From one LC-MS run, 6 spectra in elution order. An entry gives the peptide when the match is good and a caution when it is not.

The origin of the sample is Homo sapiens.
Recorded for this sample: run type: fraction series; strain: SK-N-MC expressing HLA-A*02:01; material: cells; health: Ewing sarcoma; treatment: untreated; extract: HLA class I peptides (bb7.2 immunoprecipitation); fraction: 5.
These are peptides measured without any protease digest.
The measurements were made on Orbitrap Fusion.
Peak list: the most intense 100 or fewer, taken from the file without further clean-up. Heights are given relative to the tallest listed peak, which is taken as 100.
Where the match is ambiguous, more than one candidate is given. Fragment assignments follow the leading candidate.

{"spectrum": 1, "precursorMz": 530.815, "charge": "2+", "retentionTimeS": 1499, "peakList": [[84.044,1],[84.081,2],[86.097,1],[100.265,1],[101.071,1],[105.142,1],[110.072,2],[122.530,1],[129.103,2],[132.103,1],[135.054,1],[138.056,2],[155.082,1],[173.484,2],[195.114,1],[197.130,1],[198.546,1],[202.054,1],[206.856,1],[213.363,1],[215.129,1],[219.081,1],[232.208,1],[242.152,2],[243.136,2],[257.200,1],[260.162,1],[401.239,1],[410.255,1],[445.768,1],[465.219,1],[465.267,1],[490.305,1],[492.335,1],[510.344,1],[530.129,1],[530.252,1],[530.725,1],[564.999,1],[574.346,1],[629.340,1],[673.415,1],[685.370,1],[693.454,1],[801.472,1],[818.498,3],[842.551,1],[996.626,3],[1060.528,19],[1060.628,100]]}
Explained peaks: 84.044 immonium Q-NH3, 84.081 immonium K-NH3, 86.097 immonium L/I, 101.071 immonium Q, 132.103 y(1), 155.082 b(2)-CH4SO, 219.081 b(2), 242.152 y(2)-H2O, 243.136 y(2)-NH3, 260.162 y(2), 401.239 b(7)^2, 465.267 b(8)^2, 510.344 b(5)-CH4SO, 574.346 b(5), 673.415 b(6), 801.472 b(7), 842.551 y(7)
Proposed sequence: AM[+15.9949]KKVVQQL - very likely, 90%
Intensity explained: 11%; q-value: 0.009; Organism: Homo sapiens

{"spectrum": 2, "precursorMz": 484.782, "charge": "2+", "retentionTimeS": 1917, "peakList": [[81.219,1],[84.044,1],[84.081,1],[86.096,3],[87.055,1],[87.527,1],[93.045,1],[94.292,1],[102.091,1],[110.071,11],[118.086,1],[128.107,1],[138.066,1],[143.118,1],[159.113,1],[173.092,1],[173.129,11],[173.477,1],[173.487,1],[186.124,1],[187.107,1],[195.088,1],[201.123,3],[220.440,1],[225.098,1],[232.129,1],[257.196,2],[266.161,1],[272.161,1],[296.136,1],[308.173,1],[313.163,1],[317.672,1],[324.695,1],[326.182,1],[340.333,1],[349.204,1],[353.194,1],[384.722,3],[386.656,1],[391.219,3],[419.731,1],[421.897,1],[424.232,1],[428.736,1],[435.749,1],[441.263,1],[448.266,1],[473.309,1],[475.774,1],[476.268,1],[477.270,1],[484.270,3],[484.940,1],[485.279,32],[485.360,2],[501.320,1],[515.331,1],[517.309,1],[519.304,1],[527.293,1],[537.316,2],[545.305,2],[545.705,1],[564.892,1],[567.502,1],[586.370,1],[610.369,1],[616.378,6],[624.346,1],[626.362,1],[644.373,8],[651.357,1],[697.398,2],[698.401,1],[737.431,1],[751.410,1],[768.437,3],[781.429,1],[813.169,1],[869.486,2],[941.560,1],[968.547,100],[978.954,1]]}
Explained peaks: 84.081 immonium K-NH3, 86.096 immonium L/I, 87.055 immonium N, 110.071 immonium H, 118.086 y(1), 173.129 a(2), 201.123 b(2), 232.129 y(2), 272.161 b(3), 296.136 int(ASH), 349.204 y(6)^2, 353.194 int(SHK), 384.722 y(7)^2, 424.232 int(ASHK), 441.263 y(8)^2, 473.309 y(4), 475.774 precursor-H2O^2, 476.268 precursor-NH3^2, 610.369 y(5), 624.346 b(6), 697.398 y(6), 698.401 y(6) iso1, 737.431 b(7), 751.410 y(7)-NH3, 768.437 y(7), 968.547 precursor
Proposed sequence: SLASHKINV - likely, 75% / SLAKHLGVSG - long shot, 15%

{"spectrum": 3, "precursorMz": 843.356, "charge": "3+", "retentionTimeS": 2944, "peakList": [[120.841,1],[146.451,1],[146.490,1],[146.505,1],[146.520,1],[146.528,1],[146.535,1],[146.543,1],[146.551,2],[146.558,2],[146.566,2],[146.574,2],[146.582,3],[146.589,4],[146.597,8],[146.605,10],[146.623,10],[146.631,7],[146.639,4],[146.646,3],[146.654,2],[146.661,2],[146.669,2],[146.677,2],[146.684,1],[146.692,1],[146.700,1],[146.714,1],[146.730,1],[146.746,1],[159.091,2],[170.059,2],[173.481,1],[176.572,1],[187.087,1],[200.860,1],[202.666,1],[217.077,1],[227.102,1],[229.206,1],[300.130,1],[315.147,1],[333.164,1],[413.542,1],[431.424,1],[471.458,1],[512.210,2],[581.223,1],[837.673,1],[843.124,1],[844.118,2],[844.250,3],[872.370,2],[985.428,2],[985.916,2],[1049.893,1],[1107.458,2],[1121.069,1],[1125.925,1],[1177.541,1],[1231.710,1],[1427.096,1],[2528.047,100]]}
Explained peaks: 159.091 immonium W, 300.130 y(3), 315.147 b(2), 512.210 y(5), 837.673 precursor-NH3^3, 872.370 y(15)^2, 985.428 y(17)^2, 1107.458 y(19)^2, 2528.047 precursor
Proposed sequence: WQEDPEPEDENLYEKNPDSHG - very likely, 90%
Intensity explained: 51%; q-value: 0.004; Organism: Homo sapiens

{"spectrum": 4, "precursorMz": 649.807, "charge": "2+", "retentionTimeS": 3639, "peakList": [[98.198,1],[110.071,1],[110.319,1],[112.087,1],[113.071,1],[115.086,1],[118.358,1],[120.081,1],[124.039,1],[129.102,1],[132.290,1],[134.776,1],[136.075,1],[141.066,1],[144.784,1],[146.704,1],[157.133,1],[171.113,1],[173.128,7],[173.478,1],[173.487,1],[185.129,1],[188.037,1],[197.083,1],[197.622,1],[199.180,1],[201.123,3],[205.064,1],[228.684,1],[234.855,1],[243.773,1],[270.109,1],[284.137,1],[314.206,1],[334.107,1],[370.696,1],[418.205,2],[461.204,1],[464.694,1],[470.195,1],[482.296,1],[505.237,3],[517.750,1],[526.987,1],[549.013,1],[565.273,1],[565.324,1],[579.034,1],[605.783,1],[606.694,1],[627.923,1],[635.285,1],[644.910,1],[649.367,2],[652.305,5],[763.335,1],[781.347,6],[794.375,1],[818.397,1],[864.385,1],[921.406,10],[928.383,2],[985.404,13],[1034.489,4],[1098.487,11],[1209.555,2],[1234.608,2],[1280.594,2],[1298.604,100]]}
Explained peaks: 112.087 immonium R-NH3, 120.081 immonium F, 173.128 a(2), 201.123 b(2), 314.206 b(3), 334.107 int(GM[+15.9949]E), 418.205 y(4), 464.694 y(8)^2, 505.237 y(5), 635.285 y(6)-NH3, 652.305 y(6), 763.335 y(7)-H2O, 781.347 y(7), 794.375 b(7), 864.385 y(8)-CH4SO, 921.406 y(9)-CH4SO, 928.383 y(8), 985.404 y(9), 1034.489 y(10)-CH4SO, 1098.487 y(10), 1209.555 b(11), 1298.604 precursor
Proposed sequence: SLLGM[+15.9949]EFSGRDA - near certain, 99%
Intensity explained: 87%; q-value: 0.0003; Organism: Homo sapiens

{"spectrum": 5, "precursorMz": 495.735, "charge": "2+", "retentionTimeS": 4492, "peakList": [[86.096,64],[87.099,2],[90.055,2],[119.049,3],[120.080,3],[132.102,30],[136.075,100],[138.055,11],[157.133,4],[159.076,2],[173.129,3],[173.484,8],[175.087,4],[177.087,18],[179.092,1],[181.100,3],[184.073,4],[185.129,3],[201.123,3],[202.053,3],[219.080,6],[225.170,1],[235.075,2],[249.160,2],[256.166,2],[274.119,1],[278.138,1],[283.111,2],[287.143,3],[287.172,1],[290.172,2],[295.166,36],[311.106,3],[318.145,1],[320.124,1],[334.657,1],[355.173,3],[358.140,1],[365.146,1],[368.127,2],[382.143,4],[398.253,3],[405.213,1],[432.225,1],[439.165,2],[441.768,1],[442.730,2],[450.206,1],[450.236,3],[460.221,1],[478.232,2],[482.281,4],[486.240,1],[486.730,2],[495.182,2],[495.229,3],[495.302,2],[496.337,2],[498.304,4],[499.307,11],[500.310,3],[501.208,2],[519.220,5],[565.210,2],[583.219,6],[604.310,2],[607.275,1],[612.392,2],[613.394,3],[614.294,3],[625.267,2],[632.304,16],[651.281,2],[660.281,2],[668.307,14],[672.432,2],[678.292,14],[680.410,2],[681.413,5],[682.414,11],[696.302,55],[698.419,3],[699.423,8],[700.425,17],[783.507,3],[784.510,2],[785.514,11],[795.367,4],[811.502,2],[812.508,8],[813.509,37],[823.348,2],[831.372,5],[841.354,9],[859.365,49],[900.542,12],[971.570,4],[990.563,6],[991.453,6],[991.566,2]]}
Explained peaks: 86.096 immonium L/I, 87.099 immonium L/I iso1, 132.102 y(1), 136.075 immonium Y, 219.080 b(2), 283.111 int(M[+15.9949]Y-CO), 295.166 y(2), 311.106 int(M[+15.9949]Y), 318.145 b(3)-CH4SO, 365.146 int(YGSG), 368.127 int(M[+15.9949]YG), 382.143 b(3), 439.165 b(4), 486.730 precursor-H2O^2, 519.220 b(6)-CH4SO, 565.210 b(6)-H2O, 583.219 b(6), 632.304 b(7)-CH4SO, 668.307 a(7), 678.292 b(7)-H2O, 696.302 b(7), 795.367 b(8)-CH4SO, 831.372 a(8), 841.354 b(8)-H2O, 859.365 b(8)
Proposed sequence: AM[+15.9949]YGSGIYL - near certain, 99%
Intensity explained: 58%; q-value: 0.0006; Organism: Homo sapiens
Apparently also in the isolation window: RLLDISISA (2+), giving 90.055 y(1), 177.087 y(2), 290.172 y(3), 498.304 b(4), 698.419 b(6), 811.502 b(7)

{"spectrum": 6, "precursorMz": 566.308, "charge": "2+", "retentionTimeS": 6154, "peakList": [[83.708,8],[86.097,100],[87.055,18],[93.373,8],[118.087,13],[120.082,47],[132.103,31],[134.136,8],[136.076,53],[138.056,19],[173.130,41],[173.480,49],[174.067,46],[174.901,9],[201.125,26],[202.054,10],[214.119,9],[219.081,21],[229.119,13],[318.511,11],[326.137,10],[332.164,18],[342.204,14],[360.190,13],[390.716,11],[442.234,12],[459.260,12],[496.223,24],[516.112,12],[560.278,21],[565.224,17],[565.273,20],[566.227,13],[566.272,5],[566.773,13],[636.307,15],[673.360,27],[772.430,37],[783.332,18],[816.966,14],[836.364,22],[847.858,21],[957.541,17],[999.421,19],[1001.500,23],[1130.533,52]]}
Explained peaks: 86.097 immonium L/I, 87.055 immonium N, 132.103 y(1), 219.081 b(2), 229.119 y(2)-NH3, 332.164 b(3), 342.204 int(ILD), 360.190 y(3), 442.234 y(4)-NH3, 459.260 y(4), 560.278 b(5), 673.360 b(6), 772.430 b(7)
Proposed sequence: AM[+15.9949]ILDIVNNL - near certain, 99%
Intensity explained: 33%; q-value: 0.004; Organism: Homo sapiens